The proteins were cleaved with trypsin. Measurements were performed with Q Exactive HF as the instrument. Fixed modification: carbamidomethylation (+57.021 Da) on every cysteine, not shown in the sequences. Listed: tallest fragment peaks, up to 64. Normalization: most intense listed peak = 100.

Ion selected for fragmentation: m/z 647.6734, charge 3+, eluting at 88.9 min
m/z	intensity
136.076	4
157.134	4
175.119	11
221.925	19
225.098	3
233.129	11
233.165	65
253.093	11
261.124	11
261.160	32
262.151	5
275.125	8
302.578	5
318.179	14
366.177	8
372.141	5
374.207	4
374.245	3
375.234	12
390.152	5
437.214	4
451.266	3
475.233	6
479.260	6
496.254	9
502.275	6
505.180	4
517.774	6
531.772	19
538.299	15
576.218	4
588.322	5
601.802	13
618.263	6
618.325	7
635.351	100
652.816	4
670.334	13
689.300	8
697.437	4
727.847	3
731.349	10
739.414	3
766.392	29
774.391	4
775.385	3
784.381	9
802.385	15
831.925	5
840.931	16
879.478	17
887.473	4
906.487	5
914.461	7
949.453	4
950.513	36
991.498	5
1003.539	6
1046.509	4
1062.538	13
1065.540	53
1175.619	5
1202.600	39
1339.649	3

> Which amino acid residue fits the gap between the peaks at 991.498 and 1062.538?
The distance between the peaks is 71.040, which fits the residue mass of alanine (A), 71.037.

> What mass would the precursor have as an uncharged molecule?
Applying (m/z − 1.00728) × 3 yields 1939.998 Da.

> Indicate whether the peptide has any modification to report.
The answer is no.

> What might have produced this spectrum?
LFILDHHDALMPYISR
Conf.: 99%

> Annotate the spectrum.
y5 (635.351); a2 (233.165); y9 (1065.540); y10 (1202.600); y8 (950.513); b2 (261.160); y6 (766.392); b9 2+ (531.772); y7 (879.478); y14 2+ (840.931); y4 (538.299); y5 2+ (318.179); y11 2+ (670.334); y10 2+ (601.802); b9 (1062.538); y3 (375.234); int DH (253.093); y1 (175.119); int PY-CO (233.129); int PY (261.124); b8 2+ (496.254); y13 2+ (784.381); int HH (275.125); int LDH (366.177); y15 2+ (914.461); y5-NH3 (618.325); int ILDH (479.260); b8 (991.498); y2 (262.151); b10 (1175.619); y14-H2O 2+ (831.925); int DHH (390.152); int PYI (374.207); Y immonium (136.076); int HDAL (437.214); int DHHD (505.180); y13-H2O 2+ (775.385); b3 (374.245); int DH-CO (225.098); b6 (739.414); y11 (1339.649); y12 2+ (727.847)